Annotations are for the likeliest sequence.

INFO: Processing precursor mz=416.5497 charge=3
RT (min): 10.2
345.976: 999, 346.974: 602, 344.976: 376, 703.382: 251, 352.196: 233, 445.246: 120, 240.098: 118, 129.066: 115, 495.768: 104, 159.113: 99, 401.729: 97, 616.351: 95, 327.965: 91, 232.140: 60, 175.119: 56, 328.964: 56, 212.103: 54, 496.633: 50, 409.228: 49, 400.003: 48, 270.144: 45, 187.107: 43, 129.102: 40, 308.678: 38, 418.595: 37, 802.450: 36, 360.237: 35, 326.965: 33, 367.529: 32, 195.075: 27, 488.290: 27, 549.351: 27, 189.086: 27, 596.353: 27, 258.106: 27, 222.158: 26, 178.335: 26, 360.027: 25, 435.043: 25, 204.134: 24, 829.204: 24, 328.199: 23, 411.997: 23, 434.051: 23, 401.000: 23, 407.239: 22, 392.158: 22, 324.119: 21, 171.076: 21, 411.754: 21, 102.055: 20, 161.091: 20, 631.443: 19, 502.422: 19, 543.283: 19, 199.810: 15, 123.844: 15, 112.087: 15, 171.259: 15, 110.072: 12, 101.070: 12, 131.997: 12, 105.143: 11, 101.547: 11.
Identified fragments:
175.119: y1 +R
232.140: y2 +G
360.237: y3 +K
488.290: y4 +Q
616.351: y6 +GA
308.678: y6^2
703.382: y7 +S
352.196: y7^2
802.450: y8 +V
401.729: y8^2
445.246: y9^2 +S
495.768: y10^2 +T
258.106: b2 +EQ
240.098: b2-H2O
102.055: a1
328.199: internal AQK
101.070: imm(Q)
112.087: imm(R-NH3)
Call: EQTSVSGAQKGR
Assignment confidence: 0.99
Could also be: nothing close
PTMs: none
Monoisotopic mass: 1246.6266 Da
Explained intensity: 29%
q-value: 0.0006
From protein: Semenogelin-1 (SEMG1, P04279)
Residues: 174-185
Taxon: Homo sapiens
Precursor neutral mass: 1246.627 Da
Residues whose order the peaks leave open: E1-Q2, G7-A8

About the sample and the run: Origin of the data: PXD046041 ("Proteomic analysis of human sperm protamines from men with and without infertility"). The sample material stems from Homo sapiens. The digestion used trypsin. The mass spectrometer used for acquisition was Orbitrap Fusion Lumos.